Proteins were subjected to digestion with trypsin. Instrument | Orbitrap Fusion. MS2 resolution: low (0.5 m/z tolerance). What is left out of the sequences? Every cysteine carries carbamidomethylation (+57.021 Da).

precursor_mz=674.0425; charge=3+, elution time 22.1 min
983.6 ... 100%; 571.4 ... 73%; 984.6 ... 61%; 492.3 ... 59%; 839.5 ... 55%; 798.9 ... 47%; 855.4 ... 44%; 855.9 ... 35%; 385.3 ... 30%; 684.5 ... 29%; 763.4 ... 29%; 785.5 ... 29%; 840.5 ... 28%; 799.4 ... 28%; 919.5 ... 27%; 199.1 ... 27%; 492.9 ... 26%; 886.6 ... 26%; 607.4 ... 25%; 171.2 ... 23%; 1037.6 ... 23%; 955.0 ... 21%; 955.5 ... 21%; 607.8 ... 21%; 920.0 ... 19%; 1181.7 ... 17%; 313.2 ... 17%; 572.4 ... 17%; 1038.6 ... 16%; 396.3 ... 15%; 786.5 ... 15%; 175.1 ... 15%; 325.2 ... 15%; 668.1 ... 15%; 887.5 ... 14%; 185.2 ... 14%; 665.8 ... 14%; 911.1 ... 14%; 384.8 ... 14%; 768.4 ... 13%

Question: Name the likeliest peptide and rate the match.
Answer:
1. SDIKPVQAPTPTTIGEPIR - very high

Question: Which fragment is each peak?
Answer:
- y1 or a2, 175.1
- b2-H2O, 185.2
- b7^2, 384.8
- y3, 385.3
- y9^2, 492.3
- y5, 571.4
- y5 13C, 572.4
- precursor-H2O^3, 668.1
- y6, 684.5
- b7, 768.4
- y7, 785.5
- y7 13C, 786.5
- b8, 839.5
- b8 13C, 840.5
- y8, 886.6
- y8 13C, 887.5
- b9-NH3, 919.5
- y9, 983.6
- y9 13C, 984.6
- b10, 1037.6
- b10 13C, 1038.6
- y11, 1181.7

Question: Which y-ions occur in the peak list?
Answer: y3, y5, y6, y7, y8, y9 and y11.

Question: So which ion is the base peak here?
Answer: m/z: 983.6 | Ion: y9 | Description: the last 9 residues (PTTIGEPIR), charge 1+

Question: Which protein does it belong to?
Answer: Methionine synthase (Nmar_1267, A9A1I4), residues 587 to 605.